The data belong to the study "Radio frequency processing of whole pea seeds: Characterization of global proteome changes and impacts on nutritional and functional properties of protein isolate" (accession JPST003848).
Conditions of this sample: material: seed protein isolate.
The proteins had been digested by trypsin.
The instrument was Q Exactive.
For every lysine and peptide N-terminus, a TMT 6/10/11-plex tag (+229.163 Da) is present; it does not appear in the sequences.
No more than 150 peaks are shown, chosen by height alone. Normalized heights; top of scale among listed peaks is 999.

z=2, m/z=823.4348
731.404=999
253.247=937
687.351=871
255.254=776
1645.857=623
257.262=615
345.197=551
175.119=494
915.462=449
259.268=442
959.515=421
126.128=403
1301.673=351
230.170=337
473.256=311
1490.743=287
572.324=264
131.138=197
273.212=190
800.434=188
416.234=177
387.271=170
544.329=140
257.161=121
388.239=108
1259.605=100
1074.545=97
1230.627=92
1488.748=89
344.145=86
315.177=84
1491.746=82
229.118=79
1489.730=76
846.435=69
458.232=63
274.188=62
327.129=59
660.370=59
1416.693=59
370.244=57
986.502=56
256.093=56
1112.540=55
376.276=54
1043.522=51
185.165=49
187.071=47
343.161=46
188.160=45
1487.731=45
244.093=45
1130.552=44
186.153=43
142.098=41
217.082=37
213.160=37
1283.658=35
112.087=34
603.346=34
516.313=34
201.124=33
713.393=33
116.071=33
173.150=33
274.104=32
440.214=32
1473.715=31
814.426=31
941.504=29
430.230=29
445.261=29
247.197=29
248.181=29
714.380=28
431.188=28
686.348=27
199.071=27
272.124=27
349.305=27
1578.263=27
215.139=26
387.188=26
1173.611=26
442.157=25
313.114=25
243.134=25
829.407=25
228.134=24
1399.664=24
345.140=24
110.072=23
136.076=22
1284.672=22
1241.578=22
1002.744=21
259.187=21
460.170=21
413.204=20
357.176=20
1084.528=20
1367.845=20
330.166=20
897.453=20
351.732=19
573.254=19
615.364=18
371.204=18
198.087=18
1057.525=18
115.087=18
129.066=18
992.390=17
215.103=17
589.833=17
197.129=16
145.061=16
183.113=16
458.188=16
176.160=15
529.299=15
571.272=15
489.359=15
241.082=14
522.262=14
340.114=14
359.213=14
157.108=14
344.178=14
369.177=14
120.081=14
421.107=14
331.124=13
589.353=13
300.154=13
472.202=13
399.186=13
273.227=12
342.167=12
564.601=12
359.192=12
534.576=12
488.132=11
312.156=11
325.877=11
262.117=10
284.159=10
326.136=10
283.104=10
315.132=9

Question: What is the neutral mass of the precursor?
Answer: 1644.855 Da. Working: subtract the proton mass 1.00728 from the m/z, then multiply by 2.

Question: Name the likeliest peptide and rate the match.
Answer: DAGVDIDAGSELVR 99%

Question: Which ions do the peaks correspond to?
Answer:
112.09  immonium R-NH3
126.13  tag reporter
129.07  int AG
131.14  tag reporter
145.06  int GS
157.11  y1-H2O
175.12  y1
185.17  int LV-CO
187.07  int DA
199.07  int SE-H2O
201.12  int DI-CO
213.16  int LV
215.10  int VD
215.14  int EL-CO
217.08  int SE
228.13  int AGV
229.12  int DI
230.17  cleaved tag
243.13  int EL
244.09  int DAG
256.09  int GSE-H2O
257.16  y2-NH3
272.12  int GVD
274.10  int GSE
274.19  y2
300.15  int IDA
312.16  int SEL-H2O
330.17  int SEL
331.12  int DAGS
343.16  int AGVD
344.15  int DID
345.14  int AGSE
345.20  b1
357.18  int IDAG
370.24  y3-NH3
387.19  int GSEL
387.27  y3
388.24  a2
416.23  b2
445.26  a3
473.26  b3
516.31  y4
544.33  a4
572.32  b4
603.35  y5
660.37  y6
687.35  b5
713.39  y7-H2O
714.38  y7-NH3
731.40  y7
800.43  b6
814.43  prec-H2O++
829.41  y8-NH3
846.44  y8
897.45  b7-H2O
915.46  b7
941.50  y9-H2O
959.52  y9
986.50  b8
1043.52  b9
1057.53  y10-NH3
1074.55  y10
1112.54  b10-H2O
1130.55  b10
1173.61  y11
1230.63  y12
1241.58  b11-H2O
1259.61  b11
1283.66  y13-H2O
1284.67  y13-H2O isotope
1301.67  y13
1645.86  prec

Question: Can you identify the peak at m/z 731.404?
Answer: The peak at m/z 731.404 comes from y7, that is, the last 7 residues (AGSELVR), charge 1+.

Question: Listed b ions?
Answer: b1, b2, b3, b4, b5, b6, b7, b8, b9, b10 and b11.

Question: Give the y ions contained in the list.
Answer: y1, y2, y3, y4, y5, y6, y7, y8, y9, y10, y11, y12 and y13.

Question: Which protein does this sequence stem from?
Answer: phosphoribosylformylglycinamidine cyclo-ligase (KIW84_071247, A0A9D4VI99, Pisum sativum), residues 74 to 87.